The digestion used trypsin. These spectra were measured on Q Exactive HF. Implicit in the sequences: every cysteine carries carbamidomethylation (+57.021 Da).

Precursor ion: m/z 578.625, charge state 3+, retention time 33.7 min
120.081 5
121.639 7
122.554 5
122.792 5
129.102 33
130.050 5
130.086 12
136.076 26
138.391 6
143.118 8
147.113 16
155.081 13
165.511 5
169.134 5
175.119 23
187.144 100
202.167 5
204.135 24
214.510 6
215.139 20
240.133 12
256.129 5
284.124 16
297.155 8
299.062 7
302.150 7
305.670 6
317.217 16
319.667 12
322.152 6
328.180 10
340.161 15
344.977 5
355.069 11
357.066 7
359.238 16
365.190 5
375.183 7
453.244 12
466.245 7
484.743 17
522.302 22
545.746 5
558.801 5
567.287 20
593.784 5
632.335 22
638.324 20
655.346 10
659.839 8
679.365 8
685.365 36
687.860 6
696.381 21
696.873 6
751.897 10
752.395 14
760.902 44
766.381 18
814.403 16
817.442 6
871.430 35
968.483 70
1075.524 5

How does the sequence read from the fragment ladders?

With m/z 578.625 and charge 3+, the precursor has a neutral mass of 1732.853 Da.

y fragments, read from the C-terminus, starting with one water and one proton (19.018):
y1 175.119: +156.101 = R
y3 359.238: +184.119 = possibly A + L/I
y4 522.302: +163.064 = Y
y5 685.365: +163.063 = Y
y6 814.403: +129.038 = E
y7 871.430: +57.027 = G
y8 968.483: +97.053 = P
Subtract the last y ion from the whole peptide (MH+): 765.38 = a stretch that the mass alone does not identify

Here is the b series, read from the N-terminus and starting from a proton (1.007):
b 340.161: +339.154 = a stretch that the mass alone does not identify
b 453.244: +113.083 = L/I
b 567.287: +114.043 = N
b 638.324: +71.037 = A
b 766.381: +128.057 = Q

Putting the steps together: [gap 339.154]LNAQPGEYY[gap 184.119]R. This is not a full sequence. Read L as L or I.

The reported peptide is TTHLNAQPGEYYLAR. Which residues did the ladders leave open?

TTH weighs 339.154, for the gap of 339.154.
LA weighs 184.121, for the gap of 184.119.
The whole peptide comes to 1732.853 Da, against 1732.853 measured.

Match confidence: 0.99
Fragment ions:
175.119  y1
359.238  y3
522.302  y4
685.365  y5
814.403  y6
871.430  y7
968.483  y8
484.743  y8²⁺
340.161  b3
453.244  b4
567.287  b5
638.324  b6
319.667  b6²⁺
766.381  b7
322.152  b3-H2O
375.183  b7-NH3²⁺
284.124  internal-PGE
297.155  internal-AQP
365.190  internal-HLN
136.076  immonium Y